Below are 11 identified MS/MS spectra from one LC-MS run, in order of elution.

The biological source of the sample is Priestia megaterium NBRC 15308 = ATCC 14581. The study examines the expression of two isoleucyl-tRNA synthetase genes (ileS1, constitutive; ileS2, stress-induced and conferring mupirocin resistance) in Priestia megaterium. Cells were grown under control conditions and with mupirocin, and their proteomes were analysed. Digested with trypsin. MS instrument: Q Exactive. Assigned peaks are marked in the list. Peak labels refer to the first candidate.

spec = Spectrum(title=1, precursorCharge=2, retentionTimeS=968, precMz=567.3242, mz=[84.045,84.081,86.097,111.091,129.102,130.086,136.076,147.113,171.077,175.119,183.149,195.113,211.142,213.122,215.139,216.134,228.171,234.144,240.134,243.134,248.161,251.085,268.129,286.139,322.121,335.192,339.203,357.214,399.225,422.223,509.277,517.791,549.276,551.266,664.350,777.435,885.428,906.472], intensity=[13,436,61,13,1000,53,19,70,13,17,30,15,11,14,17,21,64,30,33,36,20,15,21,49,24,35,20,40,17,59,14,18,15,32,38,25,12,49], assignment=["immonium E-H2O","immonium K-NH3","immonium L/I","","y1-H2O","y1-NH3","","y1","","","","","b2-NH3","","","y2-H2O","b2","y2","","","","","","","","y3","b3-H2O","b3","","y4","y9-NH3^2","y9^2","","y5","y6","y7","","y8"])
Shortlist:
#1 VKEILESTSK	99%
Mass error: -0.1 ppm
Taxon: Priestia megaterium
Measured neutral mass: 1132.634 Da

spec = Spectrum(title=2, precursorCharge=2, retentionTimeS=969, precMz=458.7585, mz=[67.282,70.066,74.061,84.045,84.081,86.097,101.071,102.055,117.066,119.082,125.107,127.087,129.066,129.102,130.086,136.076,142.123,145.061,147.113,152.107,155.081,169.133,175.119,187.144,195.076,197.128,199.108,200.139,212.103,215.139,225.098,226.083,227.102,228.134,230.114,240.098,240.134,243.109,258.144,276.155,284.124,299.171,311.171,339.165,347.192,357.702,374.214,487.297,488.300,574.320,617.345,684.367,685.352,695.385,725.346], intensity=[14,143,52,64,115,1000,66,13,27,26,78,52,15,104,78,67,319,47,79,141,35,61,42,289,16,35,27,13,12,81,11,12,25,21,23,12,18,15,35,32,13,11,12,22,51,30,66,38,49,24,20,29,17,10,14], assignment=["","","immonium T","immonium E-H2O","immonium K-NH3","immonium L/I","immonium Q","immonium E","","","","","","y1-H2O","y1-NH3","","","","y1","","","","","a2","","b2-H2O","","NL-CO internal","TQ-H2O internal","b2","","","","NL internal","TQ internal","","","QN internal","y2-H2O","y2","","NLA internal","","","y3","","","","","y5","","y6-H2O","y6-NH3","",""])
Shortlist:
#1 LTQNLAEK	99%
Mass error: -0.1 ppm
Taxon: Priestia megaterium
Measured neutral mass: 915.502 Da

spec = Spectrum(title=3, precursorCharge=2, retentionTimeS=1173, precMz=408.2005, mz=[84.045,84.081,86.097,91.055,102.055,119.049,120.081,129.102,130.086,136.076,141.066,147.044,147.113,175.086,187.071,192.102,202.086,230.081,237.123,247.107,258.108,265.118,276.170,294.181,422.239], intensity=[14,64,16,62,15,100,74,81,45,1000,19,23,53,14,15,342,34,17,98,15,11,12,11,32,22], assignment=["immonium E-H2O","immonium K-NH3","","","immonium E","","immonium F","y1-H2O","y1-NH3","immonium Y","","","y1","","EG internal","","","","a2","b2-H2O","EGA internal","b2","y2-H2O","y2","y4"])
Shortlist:
#1 YTEGAFK	99%
Mass error: +0.4 ppm
Taxon: Priestia megaterium
Measured neutral mass: 814.386 Da

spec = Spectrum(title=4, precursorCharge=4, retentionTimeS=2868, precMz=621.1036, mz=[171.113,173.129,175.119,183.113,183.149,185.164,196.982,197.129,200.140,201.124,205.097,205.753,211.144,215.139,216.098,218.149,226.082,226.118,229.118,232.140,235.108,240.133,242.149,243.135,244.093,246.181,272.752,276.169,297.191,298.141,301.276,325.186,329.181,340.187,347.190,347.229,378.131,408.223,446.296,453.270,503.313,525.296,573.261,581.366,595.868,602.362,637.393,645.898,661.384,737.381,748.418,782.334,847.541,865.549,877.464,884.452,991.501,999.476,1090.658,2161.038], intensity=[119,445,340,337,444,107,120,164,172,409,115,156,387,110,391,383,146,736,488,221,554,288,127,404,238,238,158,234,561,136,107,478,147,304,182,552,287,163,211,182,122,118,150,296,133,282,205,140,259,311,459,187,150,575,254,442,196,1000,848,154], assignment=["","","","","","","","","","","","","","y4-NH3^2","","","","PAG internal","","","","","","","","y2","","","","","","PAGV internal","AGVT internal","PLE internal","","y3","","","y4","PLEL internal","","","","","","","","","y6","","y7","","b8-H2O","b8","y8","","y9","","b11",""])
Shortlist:
#1 VGKKPLELPAGVTVTNESNTVTVK	90%
Mass error: +0.1 ppm
Taxon: Priestia megaterium
Measured neutral mass: 2480.385 Da

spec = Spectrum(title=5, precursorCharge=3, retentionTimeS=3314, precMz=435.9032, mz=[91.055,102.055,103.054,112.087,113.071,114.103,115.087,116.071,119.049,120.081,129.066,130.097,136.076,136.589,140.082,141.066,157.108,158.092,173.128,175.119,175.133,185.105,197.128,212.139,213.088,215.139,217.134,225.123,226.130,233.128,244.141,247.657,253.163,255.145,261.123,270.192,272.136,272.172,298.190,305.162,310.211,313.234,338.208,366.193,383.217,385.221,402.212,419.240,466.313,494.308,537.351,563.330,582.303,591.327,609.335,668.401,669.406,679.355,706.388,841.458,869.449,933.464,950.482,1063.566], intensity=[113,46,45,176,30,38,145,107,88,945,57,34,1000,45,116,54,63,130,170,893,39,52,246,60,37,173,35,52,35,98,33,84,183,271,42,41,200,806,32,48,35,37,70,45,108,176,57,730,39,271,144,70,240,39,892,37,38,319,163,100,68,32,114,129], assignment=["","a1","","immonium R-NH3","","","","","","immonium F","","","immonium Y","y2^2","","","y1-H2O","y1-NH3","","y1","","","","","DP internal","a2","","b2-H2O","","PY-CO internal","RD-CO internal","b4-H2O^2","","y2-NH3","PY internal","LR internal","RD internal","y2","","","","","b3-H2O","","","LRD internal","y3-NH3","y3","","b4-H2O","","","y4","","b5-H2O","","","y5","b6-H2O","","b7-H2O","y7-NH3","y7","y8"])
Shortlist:
#1 ELLRDPYFPR	99%
Mass error: +0.0 ppm
Taxon: Priestia megaterium
Measured neutral mass: 1304.688 Da

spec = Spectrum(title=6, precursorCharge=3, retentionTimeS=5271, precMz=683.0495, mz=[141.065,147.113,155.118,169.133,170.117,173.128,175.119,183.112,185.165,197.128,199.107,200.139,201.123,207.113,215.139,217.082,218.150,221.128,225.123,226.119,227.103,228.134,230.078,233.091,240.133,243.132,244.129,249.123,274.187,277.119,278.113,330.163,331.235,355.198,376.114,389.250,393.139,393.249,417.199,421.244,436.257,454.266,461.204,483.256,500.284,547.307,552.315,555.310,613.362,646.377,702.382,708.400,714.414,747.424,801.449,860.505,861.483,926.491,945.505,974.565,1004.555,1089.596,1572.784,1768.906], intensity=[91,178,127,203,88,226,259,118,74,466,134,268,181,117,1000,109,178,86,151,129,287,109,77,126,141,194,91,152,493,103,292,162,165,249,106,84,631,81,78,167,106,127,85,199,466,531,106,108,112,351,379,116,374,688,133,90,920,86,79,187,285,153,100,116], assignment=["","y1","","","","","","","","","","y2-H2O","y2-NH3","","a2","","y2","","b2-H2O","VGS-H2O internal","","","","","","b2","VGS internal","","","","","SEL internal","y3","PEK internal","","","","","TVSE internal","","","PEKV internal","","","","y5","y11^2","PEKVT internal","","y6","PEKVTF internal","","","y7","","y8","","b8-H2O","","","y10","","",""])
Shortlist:
#1 ELPEKVTFVGSLTVSELAK	99%
Mass error: +0.9 ppm
Taxon: Priestia megaterium
Measured neutral mass: 2046.127 Da
Probably mixed in: YNDIFTIPEVR (2+), giving y1 175.12, y2 274.19, b2 278.11, b3 393.14, y4 500.28, y5 613.36, y6 714.41, y7 861.48, y8 974.57, y9 1089.60

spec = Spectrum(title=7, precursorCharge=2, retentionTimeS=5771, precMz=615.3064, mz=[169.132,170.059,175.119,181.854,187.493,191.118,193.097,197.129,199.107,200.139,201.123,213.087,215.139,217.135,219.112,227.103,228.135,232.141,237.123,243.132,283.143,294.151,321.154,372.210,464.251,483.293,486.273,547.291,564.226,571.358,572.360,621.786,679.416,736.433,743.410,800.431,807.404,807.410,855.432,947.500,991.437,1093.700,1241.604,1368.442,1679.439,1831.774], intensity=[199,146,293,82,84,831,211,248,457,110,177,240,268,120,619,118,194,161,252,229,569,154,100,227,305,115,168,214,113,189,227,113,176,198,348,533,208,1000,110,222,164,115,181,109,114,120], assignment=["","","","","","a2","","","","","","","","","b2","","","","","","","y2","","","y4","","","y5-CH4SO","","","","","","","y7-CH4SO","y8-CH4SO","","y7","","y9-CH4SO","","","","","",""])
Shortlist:
#1 FAFGPVM[Oxidation]GIM[Oxidation]K	90%
Mass error: -0.2 ppm
Taxon: Priestia megaterium
Measured neutral mass: 1228.598 Da

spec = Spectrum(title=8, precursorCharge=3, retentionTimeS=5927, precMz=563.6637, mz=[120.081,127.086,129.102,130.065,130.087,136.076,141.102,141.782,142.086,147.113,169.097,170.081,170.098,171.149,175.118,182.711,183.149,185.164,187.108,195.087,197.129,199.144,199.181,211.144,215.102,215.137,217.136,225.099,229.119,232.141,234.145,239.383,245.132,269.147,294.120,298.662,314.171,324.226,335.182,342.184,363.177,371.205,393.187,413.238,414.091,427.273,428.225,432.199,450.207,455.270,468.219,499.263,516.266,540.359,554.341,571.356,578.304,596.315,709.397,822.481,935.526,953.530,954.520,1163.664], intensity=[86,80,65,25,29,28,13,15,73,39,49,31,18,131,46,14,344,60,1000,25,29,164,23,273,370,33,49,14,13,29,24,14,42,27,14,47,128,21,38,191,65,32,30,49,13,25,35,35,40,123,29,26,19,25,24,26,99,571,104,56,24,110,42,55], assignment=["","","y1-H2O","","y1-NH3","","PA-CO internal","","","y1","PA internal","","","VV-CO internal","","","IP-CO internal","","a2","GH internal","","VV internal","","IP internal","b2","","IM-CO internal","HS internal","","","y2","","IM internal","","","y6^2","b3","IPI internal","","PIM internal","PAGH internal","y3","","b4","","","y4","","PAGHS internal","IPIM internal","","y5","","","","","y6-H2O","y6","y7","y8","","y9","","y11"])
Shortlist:
#1 DVVVIPIMLLPAGHSK	99%
Mass error: -0.1 ppm
Measured neutral mass: 1687.969 Da

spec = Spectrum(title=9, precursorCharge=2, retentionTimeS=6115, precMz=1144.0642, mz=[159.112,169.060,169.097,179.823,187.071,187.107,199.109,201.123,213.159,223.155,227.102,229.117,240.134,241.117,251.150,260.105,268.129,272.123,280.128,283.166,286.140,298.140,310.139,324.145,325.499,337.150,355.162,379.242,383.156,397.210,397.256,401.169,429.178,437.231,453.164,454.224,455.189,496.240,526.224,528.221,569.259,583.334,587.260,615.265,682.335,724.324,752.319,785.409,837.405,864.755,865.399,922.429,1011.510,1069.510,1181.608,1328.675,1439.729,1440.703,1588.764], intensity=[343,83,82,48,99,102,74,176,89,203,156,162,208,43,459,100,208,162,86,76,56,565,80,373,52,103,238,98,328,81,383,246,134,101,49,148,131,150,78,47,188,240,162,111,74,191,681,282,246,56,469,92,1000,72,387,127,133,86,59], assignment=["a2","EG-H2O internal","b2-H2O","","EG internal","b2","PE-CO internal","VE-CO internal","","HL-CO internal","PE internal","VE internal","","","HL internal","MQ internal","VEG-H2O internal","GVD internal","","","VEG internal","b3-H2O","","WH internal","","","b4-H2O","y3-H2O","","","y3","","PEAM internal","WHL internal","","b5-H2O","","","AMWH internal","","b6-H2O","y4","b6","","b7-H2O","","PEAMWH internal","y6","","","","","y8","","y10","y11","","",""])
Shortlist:
#1 SVEGVDLMQFGIPEAMWHLK	90%
Mass error: -1.7 ppm
Taxon: Priestia megaterium
Measured neutral mass: 2286.114 Da

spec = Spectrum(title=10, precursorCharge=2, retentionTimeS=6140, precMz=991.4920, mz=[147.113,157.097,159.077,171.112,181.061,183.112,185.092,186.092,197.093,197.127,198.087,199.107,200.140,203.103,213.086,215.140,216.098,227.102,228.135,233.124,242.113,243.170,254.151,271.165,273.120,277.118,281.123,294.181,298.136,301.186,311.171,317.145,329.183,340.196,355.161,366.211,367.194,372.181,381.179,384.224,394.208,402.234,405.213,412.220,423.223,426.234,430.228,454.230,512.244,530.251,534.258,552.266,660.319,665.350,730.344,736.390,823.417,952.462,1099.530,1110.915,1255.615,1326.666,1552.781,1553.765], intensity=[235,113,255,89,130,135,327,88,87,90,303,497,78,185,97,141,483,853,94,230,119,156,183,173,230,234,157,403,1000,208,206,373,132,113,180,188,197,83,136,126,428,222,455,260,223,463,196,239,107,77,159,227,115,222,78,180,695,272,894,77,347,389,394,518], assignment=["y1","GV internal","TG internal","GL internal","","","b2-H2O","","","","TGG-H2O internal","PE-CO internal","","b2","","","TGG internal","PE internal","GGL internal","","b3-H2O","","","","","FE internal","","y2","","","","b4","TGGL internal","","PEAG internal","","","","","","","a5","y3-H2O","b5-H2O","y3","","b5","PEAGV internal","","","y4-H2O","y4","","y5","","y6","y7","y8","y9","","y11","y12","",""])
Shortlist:
#1 TTGGLPEAGVFESALEEFK	99%
Mass error: +0.7 ppm
Taxon: Priestia megaterium
Measured neutral mass: 1980.969 Da

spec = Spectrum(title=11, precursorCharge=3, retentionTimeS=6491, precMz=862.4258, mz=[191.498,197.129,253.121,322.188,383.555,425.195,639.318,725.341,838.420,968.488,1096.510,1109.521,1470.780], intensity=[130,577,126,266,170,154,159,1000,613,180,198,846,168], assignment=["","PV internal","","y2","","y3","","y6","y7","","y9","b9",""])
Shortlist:
#1 KLETYDDMLPVIAEELSNVCFR	90%
Mass error: +0.1 ppm
Taxon: Priestia megaterium
Measured neutral mass: 2584.256 Da